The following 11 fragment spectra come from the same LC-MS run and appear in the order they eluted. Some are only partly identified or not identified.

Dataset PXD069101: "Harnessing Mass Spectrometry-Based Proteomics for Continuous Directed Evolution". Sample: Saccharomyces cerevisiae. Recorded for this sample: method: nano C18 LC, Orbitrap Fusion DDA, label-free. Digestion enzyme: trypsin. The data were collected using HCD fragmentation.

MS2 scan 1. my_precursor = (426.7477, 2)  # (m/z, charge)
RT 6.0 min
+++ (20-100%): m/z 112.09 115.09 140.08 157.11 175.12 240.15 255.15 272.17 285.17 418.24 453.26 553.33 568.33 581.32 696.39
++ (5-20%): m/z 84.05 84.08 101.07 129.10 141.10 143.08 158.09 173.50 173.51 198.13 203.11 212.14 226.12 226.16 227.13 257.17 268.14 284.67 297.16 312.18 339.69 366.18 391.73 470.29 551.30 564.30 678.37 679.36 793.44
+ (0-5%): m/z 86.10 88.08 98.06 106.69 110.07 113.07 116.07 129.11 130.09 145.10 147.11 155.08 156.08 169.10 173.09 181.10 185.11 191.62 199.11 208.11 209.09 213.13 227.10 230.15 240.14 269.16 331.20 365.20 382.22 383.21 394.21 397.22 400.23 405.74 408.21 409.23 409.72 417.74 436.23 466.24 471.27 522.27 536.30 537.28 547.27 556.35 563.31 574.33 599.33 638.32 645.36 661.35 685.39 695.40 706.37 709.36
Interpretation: RQPAQPR (very strong, 99%)
Calculated mass: 851.4726 Da | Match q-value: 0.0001
Peak labels:
84.05  Q-NH3 immonium
101.07  Q immonium
112.09  R-NH3 immonium
129.11  a1
141.10  internal PA-CO
157.11  y1-H2O
158.09  y1-NH3
169.10  internal PA
175.12  y1
198.13  internal QP-CO
226.12  internal QP
227.13  b4++
255.15  y2-NH3
257.17  a2
268.14  b2-NH3
272.17  y2
284.67  y5++
285.17  b2
297.16  internal QPA
339.69  b6++
365.20  b3-NH3
382.22  b3
383.21  y3-NH3
394.21  internal PAQP
400.23  y3
417.74  precursor-H2O++
418.24  precursor-NH3++
436.23  b4-NH3
453.26  b4
471.27  y4
551.30  y5-NH3
553.33  a5
563.31  b5-H2O
564.30  b5-NH3
568.33  y5
581.32  b5
661.35  b6-NH3
678.37  b6
679.36  y6-NH3
696.39  y6
Probably co-isolated: AAATAAM(ox)TK, charge 2, m/z 426.22; its peaks: b2 143.08, y1 147.11, y4 466.24, y5 537.28, y6 638.32, y7 709.36

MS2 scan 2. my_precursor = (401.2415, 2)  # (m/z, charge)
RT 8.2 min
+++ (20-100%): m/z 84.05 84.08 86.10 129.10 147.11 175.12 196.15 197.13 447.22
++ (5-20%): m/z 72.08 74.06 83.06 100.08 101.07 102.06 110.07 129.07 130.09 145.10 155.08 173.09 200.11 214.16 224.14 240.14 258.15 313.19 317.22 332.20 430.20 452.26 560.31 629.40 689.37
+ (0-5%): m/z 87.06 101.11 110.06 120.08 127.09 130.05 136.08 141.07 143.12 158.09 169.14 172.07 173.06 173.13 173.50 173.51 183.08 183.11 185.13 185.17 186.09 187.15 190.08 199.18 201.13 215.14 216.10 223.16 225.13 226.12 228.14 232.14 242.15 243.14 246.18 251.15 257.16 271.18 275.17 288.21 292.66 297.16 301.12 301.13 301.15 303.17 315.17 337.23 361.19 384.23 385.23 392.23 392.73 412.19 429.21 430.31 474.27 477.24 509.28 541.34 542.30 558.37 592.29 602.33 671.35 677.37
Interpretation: KAGRGNAK (moderate, 75%)
Peak labels:
84.08  K-NH3 immonium
87.06  N immonium
101.11  a1
129.10  y1-H2O
130.09  y1-NH3
147.11  y1
183.11  b2-NH3
201.13  y2-NH3
240.14  b3-NH3
257.16  b3
292.66  b6++
315.17  y3-NH3
332.20  y3
392.73  precursor-NH3++

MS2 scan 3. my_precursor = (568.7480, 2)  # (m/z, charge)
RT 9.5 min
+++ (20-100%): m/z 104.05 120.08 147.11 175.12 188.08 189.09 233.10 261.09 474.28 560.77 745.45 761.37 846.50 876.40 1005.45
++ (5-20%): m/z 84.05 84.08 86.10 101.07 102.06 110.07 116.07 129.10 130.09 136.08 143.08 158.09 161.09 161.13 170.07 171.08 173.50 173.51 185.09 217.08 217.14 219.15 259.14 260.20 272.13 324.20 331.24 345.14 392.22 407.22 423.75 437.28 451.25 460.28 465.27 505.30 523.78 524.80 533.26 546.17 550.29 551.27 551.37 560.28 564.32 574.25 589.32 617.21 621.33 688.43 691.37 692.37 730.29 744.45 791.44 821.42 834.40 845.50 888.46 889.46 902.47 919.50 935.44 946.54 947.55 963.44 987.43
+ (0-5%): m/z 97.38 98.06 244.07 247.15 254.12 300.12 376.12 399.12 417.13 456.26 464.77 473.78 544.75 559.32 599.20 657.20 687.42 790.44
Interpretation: MEDGDEEALK (very strong, 99%)
Calculated mass: 1135.4703 Da | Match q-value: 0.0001 | Protein match: Arginine--tRNA ligase, cytoplasmic (YDR341C, Q05506)
Peak labels:
84.05  E-H2O immonium
84.08  K-NH3 immonium
86.10  L/I immonium
102.06  E immonium
104.05  M immonium
129.10  y1-H2O
130.09  y1-NH3
147.11  y1
233.10  a2
260.20  y2
261.09  b2
331.24  y3
376.12  b3
417.13  internal EDGD
460.28  y4
589.32  y5
761.37  y7
876.40  y8
987.43  y9-H2O
1005.45  y9

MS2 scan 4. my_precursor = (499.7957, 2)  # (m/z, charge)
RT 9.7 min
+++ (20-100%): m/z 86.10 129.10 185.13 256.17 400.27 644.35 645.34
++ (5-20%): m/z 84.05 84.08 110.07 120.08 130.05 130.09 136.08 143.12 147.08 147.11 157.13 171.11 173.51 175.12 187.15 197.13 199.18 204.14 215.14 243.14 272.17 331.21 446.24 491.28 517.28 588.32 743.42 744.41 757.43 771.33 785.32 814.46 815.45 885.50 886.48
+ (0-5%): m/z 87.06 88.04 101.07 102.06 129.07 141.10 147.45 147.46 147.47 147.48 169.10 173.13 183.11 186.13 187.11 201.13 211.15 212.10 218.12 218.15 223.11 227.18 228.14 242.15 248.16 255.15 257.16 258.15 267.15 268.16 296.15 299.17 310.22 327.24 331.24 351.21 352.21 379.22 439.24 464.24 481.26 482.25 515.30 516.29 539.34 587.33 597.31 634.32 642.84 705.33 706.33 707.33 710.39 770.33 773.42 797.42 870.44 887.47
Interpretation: IAAVGAANGVR (very strong, 99%)
Calculated mass: 997.5669 Da | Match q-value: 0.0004 | Protein match: Phosphoglucomutase 1 (PGM1, P33401)
Peak labels:
86.10  L/I immonium
87.06  N immonium
157.13  a2
175.12  y1
185.13  b2
228.14  internal AVG
242.15  internal AAV
256.17  b3
257.16  y2-NH3
299.17  internal AAVG
331.21  y3
516.29  y5
587.33  y6
644.35  y7
743.42  y8
814.46  y9
885.50  y10

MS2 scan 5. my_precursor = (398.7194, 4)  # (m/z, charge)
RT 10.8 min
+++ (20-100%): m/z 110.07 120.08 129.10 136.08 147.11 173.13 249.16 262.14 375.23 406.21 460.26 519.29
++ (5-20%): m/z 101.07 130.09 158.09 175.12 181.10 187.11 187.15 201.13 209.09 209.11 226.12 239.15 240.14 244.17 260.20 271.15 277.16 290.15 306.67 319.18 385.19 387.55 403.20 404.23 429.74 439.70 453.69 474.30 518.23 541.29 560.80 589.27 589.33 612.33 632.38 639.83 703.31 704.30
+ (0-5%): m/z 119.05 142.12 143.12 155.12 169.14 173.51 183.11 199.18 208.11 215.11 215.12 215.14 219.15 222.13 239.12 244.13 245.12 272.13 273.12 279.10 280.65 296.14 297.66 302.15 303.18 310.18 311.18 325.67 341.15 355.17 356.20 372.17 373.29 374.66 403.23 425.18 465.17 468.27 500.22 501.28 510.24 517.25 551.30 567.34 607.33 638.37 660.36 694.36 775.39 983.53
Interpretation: ITVGTHEENTHLIK (strong, 90%)
Calculated mass: 1590.8366 Da | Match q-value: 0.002 | Protein match: Histidinol-phosphate aminotransferase (HIS5, P07172)
Peak labels:
110.07  H immonium
129.10  y1-H2O
130.09  y1-NH3
147.11  y1
187.15  y3++
215.14  b2
260.20  y2
373.29  y3
560.80  y9++
639.83  y11++
983.53  y8

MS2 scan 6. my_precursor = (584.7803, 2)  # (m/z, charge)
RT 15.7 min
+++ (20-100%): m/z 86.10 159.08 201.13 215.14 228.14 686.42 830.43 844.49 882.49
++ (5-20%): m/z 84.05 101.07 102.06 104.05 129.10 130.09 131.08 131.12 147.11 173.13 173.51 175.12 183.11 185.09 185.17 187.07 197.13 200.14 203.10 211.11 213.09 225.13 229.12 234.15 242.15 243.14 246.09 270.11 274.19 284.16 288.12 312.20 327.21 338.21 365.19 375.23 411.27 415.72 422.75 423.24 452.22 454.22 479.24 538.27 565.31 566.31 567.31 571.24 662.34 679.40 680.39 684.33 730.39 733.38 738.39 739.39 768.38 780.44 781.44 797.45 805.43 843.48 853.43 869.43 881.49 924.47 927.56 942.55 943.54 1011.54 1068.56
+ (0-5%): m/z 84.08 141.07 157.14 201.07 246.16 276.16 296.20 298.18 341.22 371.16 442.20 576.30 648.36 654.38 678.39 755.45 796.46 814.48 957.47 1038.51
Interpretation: MNANSLDTFR (strong, 90%)
Calculated mass: 1167.5343 Da | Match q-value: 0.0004 | Protein match: L-asparaginase 2-3 (ASP3-3, P0CX78)
Peak labels:
86.10  L/I immonium
104.05  M immonium
175.12  y1
246.09  b2
423.24  y3
538.27  y4
738.39  y6
Probably co-isolated: EILQPTIVEK, charge 2, m/z 585.35; its peaks: y1 147.11, b2 243.14, y2 276.16, y3 375.23, y6 686.42, y7 814.48, y8 927.56

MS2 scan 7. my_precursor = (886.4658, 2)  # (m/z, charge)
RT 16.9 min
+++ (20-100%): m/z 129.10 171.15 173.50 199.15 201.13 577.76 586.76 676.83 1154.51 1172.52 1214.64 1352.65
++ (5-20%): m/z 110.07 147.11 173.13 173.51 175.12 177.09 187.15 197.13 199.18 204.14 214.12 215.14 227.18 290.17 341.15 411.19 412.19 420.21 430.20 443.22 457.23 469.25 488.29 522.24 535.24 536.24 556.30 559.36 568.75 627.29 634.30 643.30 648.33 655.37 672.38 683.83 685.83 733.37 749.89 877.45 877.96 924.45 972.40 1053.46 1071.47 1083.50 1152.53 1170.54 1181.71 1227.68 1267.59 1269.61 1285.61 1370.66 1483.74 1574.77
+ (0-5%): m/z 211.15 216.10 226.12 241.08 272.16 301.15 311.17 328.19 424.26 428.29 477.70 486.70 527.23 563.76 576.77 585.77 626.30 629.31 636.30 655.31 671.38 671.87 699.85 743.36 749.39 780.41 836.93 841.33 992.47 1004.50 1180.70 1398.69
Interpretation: VNSEKPINEILDSEGK (strong, 90%)
Calculated mass: 1770.9000 Da | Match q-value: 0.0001 | Protein match: Twinfilin-1 (TWF1, P53250)
Peak labels:
129.10  y1-H2O
147.11  y1
204.14  y2
214.12  b2
301.15  b3
412.19  b4-H2O
420.21  y4
430.20  b4
535.24  y5
648.33  y6
671.87  y12++
672.38  y12++ iso1
836.93  y15++
877.96  precursor-NH3++
1004.50  y9
1214.64  y11

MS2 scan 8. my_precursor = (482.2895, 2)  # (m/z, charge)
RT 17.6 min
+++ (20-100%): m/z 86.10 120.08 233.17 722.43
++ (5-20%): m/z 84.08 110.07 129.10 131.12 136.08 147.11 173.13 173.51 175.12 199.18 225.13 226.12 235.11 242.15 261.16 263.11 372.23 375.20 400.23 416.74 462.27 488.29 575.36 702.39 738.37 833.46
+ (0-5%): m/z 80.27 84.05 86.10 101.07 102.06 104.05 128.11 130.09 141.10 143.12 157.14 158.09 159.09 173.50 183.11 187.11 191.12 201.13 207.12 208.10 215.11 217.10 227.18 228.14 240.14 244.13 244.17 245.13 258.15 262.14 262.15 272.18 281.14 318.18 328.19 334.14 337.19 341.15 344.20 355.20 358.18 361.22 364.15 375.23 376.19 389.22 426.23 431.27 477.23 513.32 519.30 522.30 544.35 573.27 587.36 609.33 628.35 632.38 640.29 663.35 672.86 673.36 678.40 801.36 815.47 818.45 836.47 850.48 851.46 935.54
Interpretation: LQFITVSR (very strong, 99%)
Calculated mass: 962.5549 Da | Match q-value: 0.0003 | Protein match: Pro-apoptotic serine protease NMA111 (NMA111, P53920)
Peak labels:
84.05  Q-NH3 immonium
86.10  L/I immonium
101.07  Q immonium
120.08  F immonium
158.09  y1-NH3
173.13  internal TV-CO
175.12  y1
183.11  internal TV-H2O
187.11  internal VS
201.13  internal TV
225.13  b2-NH3
233.17  internal FI-CO
242.15  b2
245.13  y2-NH3
261.16  internal FI
262.15  y2
344.20  y3-NH3
361.22  y3
389.22  b3
416.74  y7-H2O++
462.27  y4
575.36  y5
722.43  y6
833.46  y7-NH3
850.48  y7
Probably co-isolated: FDALFPQK, charge 2, m/z 483.26; its peaks: y1 147.11, b2 263.11, b3 334.14, y3 372.23, y4 519.30, y5 632.38, y7 818.45

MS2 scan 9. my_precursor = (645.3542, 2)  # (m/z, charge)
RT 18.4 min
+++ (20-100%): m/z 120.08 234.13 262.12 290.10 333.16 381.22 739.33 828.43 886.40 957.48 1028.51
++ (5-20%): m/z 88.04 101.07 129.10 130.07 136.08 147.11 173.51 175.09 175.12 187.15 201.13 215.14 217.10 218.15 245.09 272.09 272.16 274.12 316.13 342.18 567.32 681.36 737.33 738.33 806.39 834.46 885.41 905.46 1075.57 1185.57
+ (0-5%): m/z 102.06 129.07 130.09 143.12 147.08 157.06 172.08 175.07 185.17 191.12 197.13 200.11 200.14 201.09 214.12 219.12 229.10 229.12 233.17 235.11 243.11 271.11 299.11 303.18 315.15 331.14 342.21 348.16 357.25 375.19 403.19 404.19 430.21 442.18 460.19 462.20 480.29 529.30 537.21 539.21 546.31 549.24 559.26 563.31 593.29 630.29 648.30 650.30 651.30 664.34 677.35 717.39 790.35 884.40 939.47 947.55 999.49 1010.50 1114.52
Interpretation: TIGIVEMSQGVR (strong, 90%)
Calculated mass: 1288.6809 Da | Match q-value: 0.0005 | Protein match: Urea amidolyase (DUR1,2, P32528)
Peak labels:
101.07  Q immonium
102.06  E immonium
175.12  y1
187.15  a2
197.13  b2-H2O
215.14  b2
272.16  b3
546.31  y5
677.35  y6
806.39  y7
905.46  y8
999.49  b10-NH3
1075.57  y10

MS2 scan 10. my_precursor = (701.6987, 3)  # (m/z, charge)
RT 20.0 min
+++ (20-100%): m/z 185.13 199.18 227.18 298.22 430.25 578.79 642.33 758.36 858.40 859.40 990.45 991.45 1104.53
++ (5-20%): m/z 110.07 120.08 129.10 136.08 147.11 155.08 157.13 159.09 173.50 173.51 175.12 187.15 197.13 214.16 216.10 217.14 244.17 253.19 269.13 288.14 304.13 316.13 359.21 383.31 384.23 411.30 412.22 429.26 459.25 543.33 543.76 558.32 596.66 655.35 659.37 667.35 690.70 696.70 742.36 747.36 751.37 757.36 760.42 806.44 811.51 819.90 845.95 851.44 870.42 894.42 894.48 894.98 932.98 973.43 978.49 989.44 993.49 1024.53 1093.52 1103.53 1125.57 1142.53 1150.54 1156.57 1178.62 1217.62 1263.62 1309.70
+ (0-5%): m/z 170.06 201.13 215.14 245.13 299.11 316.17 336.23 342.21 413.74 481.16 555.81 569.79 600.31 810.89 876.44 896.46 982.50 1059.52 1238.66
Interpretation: WEPGNPIAITGAHTDSPALR (strong, 90%)
Calculated mass: 2102.0545 Da | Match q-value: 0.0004 | Protein match: Aspartyl aminopeptidase 4 (APE4, P38821)
Peak labels:
110.07  H immonium
159.09  W immonium
175.12  y1
288.14  a2
316.13  b2
543.33  y5
596.66  y18+++
655.35  y13++
760.42  y15++
845.95  y17++
894.48  y18++
894.98  y18++ iso1
896.46  y8
1024.53  y10
1125.57  y11
1238.66  y12
1309.70  y13

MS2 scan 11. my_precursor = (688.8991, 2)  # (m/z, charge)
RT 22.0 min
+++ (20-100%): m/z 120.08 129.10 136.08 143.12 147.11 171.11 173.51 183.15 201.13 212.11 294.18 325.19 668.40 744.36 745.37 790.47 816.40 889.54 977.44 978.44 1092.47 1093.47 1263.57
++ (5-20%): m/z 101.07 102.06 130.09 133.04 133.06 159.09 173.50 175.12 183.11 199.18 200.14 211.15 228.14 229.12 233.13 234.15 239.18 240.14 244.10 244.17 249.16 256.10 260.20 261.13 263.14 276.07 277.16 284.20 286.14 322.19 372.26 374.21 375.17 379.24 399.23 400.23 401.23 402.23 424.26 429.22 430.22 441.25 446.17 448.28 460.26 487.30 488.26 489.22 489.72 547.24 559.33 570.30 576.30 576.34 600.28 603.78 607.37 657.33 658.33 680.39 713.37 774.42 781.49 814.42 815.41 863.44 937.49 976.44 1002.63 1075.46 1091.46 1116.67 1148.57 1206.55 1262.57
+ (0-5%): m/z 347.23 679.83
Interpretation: YPNLVTLQTLSK (very strong, 99%)
Calculated mass: 1375.7711 Da | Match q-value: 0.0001 | Protein match: Histidinol-phosphate aminotransferase (HIS5, P07172)
Peak labels:
101.07  Q immonium
129.10  y1-H2O
130.09  y1-NH3
136.08  Y immonium
147.11  y1
233.13  a2
234.15  y2
261.13  b2
347.23  y3
375.17  b3
448.28  y4
460.26  a4
488.26  b4
570.30  b5-NH3
576.34  y5
607.37  y11++
680.39  precursor-NH3++
790.47  y7
889.54  y8
1002.63  y9
1116.67  y10